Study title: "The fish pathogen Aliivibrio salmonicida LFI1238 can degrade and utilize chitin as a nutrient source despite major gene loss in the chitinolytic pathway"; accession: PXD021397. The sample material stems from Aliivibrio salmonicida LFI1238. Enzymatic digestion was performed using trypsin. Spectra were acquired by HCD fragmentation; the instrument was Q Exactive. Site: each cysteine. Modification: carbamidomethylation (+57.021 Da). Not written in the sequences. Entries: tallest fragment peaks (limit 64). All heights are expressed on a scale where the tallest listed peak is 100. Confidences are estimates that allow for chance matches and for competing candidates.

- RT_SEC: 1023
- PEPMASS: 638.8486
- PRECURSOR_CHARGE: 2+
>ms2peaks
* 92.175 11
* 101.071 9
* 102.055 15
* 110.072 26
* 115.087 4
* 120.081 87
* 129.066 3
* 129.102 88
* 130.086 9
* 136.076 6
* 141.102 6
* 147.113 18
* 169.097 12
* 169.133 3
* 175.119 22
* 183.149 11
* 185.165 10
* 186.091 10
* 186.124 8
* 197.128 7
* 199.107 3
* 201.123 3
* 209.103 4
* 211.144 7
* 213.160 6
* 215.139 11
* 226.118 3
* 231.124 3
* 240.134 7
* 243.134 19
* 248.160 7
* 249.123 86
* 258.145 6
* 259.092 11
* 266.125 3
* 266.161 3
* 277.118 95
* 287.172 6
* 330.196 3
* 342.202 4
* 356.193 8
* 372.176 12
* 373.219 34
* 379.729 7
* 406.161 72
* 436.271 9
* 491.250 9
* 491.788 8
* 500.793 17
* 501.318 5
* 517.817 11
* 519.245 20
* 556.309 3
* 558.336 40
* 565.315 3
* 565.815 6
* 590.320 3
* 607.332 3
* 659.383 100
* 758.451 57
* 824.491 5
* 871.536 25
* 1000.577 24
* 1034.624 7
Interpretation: FEELVTGKPTR - firm, 99%
Chemical formula: C57H93N15O18; Mass error: +0.3 ppm; Matched intensity: 75%; Bond coverage: 9 of 10; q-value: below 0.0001; From protein: dTDP-4-dehydrorhamnose 3,5-epimerase (rmlC, B6EHC9); Protein positions: 35-45
Fragment annotation: 659.383 = y6; 277.118 = b2; 120.081 = immonium F; 249.123 = a2; 406.161 = b3; 758.451 = y7; 558.336 = y5; 373.219 = y3; 871.536 = y8; 1000.577 = y9; 175.119 = y1; 519.245 = b4; 243.134 = int EL; 500.793 = y9^2; 102.055 = immonium E; 372.176 = int EEL; 259.092 = int EE; 215.139 = int EL-CO; 185.165 = int LV-CO; 436.271 = y8^2; 491.250 = a4; 491.788 = y9-H2O^2; 356.193 = y3-NH3; 186.124 = int GK; 379.729 = y7^2; 240.134 = int VTG-H2O; 213.160 = int LV; 258.145 = int VTG; 287.172 = int TGK; 501.318 = y4; 342.202 = int ELV; 330.196 = y6^2; 201.123 = int VT; 199.107 = int PT; 565.315 = y10^2; 556.309 = y10-H2O^2